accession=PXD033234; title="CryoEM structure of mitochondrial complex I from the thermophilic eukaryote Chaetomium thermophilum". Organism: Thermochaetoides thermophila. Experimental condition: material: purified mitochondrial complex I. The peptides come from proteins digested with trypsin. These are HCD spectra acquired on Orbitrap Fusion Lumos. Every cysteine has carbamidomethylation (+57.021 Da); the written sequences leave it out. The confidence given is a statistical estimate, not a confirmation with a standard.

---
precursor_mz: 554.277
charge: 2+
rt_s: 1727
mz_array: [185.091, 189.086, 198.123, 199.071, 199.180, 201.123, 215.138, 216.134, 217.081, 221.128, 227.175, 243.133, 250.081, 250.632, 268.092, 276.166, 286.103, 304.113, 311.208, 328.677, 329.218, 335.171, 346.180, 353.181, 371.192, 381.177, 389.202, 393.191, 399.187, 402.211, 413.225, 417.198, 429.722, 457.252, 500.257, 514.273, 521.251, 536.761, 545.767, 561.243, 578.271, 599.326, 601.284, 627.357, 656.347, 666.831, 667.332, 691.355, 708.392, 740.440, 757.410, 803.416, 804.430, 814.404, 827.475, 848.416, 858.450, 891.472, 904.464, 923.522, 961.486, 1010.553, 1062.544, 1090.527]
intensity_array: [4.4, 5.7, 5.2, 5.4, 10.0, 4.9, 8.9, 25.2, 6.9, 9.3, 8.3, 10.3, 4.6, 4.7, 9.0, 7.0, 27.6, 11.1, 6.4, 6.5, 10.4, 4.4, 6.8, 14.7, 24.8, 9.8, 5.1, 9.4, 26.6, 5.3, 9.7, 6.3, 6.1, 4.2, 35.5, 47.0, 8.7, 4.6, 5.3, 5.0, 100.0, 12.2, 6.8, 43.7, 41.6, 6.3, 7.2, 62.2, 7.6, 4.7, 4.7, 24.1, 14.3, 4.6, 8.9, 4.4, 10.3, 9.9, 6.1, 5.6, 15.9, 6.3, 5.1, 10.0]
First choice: ESSILGQAM[+15.9949]R
Probability correct: 99%
Modified residues: oxidation on M9
Calculated monoisotopic mass: 1106.5390 Da
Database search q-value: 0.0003
From protein: ABC1 atypical kinase-like domain-containing protein (CTHT_0067700, G0SGV4)
Organism: Chaetomium thermophilum
Measured neutral mass: 1106.539 Da
Fragment assignments: 578.27 (y5), 691.36 (y6), 514.27 (y5-CH4SO), 627.36 (y6-CH4SO), 286.10 (b3-H2O), 399.19 (b4-H2O), 961.49 (y9-NH3), 804.43 (y7), 304.11 (b3), 891.47 (y8), 393.19 (y3), 827.48 (y8-CH4SO), 521.25 (y4), 217.08 (b2), 346.18 (y6^2), 417.20 (b4), 189.09 (a2), 199.07 (b2-H2O), 545.77 (precursor-NH3^2), 389.20 (a4), 561.24 (y5-NH3), 740.44 (y7-CH4SO), 457.25 (y4-CH4SO)